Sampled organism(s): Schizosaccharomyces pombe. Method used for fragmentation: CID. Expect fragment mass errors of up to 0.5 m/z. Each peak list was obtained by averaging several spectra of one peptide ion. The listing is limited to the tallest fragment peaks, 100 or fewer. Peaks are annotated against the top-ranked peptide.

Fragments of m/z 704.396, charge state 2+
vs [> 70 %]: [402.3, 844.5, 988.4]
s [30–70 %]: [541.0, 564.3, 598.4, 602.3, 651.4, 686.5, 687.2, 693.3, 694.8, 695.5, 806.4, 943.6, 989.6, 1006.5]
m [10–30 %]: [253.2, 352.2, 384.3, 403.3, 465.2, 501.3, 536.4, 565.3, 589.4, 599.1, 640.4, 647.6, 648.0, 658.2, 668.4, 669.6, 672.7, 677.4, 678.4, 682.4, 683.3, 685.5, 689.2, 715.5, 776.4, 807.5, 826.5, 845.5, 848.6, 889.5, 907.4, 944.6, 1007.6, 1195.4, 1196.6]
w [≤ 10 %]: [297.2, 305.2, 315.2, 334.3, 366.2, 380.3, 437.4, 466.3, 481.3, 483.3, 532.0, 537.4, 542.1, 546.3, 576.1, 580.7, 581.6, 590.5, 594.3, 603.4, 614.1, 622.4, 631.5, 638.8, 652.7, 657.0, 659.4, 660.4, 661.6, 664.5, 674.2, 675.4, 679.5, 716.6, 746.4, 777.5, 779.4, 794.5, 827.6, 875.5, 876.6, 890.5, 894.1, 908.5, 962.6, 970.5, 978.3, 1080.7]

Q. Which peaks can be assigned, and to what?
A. y3 at 305.2, y4 at 402.3, y5 at 501.3, y6 at 602.3, y7 at 715.5, y8 at 844.5, y9 at 943.6, y10 at 1080.7, y10++ at 541.0, y11++ at 598.4, y12++ at 648.0, b4 at 465.2, b5 at 564.3, b6 at 693.3, b7 at 806.4, b8 at 907.4, b9 at 1006.5, y5-H2O at 483.3, b5-H2O at 546.3, b8-H2O at 889.5, p-H2O++ at 695.5, y4 13C at 403.3, b4 13C at 466.3, b5 13C at 565.3, y6 13C at 603.4, y7 13C at 716.6, b7 13C at 807.5, y8 13C at 845.5, b8-H2O 13C at 890.5, b8 13C at 908.5, y9 13C at 944.6, b9 13C at 1007.6

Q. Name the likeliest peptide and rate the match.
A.
  LVDHVEITVPTGK (confident, 99%)

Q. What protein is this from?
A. Putative aldehyde dehydrogenase-like protein C9E9.09c (SPAC9E9.09c, O14293), residues 5 to 17.

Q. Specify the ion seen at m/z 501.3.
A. The peak at m/z 501.3 comes from y5, that is, the last 5 residues (VPTGK), charge 1+.

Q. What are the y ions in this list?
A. y3, y4, y5, y6, y7, y8, y9, y10, y11 and y12.

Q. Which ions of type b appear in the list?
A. b4, b5, b6, b7, b8 and b9.